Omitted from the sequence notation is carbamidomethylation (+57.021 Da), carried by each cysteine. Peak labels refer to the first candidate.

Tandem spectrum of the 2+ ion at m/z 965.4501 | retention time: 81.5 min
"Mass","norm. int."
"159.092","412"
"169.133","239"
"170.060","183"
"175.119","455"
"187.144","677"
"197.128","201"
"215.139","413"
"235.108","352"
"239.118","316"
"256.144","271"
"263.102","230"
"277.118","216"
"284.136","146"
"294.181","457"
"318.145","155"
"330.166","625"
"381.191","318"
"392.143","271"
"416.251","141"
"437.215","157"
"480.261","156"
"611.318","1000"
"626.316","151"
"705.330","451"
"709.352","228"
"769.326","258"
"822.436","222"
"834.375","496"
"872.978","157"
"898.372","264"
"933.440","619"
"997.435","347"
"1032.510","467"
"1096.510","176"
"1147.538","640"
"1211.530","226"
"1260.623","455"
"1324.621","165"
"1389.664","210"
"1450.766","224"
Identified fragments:
- 175.119: y1
- 437.215: y3
- 769.326: y6
- 898.372: y7
- 997.435: y8
- 1096.510: y9
- 1211.530: y10
- 1324.621: y11
- 215.139: b2
- 330.166: b3
- 834.375: b7
- 933.440: b8
- 1032.510: b9
- 705.330: y6-CH4SO
- 1147.538: y10-CH4SO
- 1260.623: y11-CH4SO
- 1389.664: y12-CH4SO
- 197.128: b2-H2O
- 187.144: a2
- 235.108: internal-DF-CO
- 263.102: internal-DF
- 277.118: internal-FE
- 392.143: internal-DFE
Peptide: TLDFELDVVEGM[Oxidation]QFDR (0.99)
Modified residues: oxidation on M12 | Bond coverage: 10 of 15 | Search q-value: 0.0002 | Precursor neutral mass: 1928.886 Da | Order not fixed by the main ion series: T1-L2, F4-E5, G11-Q13, F14-D15

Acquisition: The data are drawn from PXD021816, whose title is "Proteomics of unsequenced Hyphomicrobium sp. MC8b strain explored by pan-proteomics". Organism: Hyphomicrobium sp. MC8b. Recorded for this sample: strain: MC8b; material: cells; medium: mineral minimal medium; time: exponential phase; genome: PRJEB40967. The digesting enzyme was trypsin. MS used: Q Exactive HF.